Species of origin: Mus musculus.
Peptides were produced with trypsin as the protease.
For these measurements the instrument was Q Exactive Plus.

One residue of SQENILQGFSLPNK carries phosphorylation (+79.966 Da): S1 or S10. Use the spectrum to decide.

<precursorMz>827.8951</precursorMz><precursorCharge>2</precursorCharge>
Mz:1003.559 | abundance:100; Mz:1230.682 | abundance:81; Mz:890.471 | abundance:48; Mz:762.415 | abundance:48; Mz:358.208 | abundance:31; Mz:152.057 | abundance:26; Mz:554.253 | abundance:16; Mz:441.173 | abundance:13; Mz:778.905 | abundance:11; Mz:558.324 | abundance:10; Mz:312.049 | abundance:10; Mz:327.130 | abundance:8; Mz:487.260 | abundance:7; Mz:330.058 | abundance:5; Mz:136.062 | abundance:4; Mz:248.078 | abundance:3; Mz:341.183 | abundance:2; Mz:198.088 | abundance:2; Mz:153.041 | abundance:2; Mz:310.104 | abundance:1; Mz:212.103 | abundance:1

Fits S1, not S10: y8+ at 890.471, y9+ at 1003.559 and y11+ at 1230.682. Answer: S1 (S[+79.9663]QENILQGFSLPNK).

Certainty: very high, 99%
Assignments: 198.088 (b2-H3PO4+); 212.103 (int PN); 327.130 (b3-H3PO4+); 341.183 (y3-NH3+); 358.208 (y3+); 441.173 (b4-H3PO4+); 554.253 (b5-H3PO4+); 558.324 (y5+); 762.415 (y7+); 778.905 (prec-H3PO4++); 890.471 (y8+); 1003.559 (y9+); 1230.682 (y11+)